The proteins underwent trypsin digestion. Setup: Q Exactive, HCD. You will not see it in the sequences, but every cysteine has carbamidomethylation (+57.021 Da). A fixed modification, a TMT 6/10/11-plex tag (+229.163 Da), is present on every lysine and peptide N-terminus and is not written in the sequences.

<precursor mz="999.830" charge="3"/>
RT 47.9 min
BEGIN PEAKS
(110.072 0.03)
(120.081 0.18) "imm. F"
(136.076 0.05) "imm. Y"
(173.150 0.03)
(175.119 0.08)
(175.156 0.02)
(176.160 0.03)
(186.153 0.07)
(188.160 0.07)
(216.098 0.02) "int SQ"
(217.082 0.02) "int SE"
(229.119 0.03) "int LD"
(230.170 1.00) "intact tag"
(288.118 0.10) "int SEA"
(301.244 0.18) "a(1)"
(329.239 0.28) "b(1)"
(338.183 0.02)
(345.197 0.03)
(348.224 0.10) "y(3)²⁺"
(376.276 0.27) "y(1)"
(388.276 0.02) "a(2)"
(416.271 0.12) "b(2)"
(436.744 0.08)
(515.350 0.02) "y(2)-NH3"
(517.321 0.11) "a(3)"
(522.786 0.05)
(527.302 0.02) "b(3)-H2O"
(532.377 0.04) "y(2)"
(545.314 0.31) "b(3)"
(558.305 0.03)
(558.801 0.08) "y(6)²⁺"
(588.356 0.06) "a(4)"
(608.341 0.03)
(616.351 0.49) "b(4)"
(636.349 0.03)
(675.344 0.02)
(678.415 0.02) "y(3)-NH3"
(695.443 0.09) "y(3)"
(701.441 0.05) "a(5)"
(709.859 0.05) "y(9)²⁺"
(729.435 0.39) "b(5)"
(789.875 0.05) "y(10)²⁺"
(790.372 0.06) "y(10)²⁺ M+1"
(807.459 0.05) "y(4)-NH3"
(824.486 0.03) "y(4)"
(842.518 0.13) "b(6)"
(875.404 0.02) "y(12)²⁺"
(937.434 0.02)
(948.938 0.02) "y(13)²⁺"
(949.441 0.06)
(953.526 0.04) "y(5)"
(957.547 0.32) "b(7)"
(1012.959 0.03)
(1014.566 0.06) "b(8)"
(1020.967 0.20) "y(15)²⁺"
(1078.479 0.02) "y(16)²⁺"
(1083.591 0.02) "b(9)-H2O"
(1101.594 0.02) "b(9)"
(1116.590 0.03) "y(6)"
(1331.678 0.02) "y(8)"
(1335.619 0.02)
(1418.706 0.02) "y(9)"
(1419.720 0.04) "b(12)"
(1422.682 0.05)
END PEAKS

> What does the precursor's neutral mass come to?
The calculation (m/z − 1.00728) × 3 returns 2996.468 Da.

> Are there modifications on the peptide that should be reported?
No modification to report.

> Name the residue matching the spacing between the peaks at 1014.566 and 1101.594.
The residue mass of serine (S) is 87.032, which matches the gap of 87.028.

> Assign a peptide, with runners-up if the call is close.
VSEALLDGSFGNCSSQYEEYRK
Confidence in the match: high

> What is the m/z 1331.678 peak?
m/z 1331.678 corresponds to y(8), i.e. the last 8 residues (SQYEEYRK), charge 1+.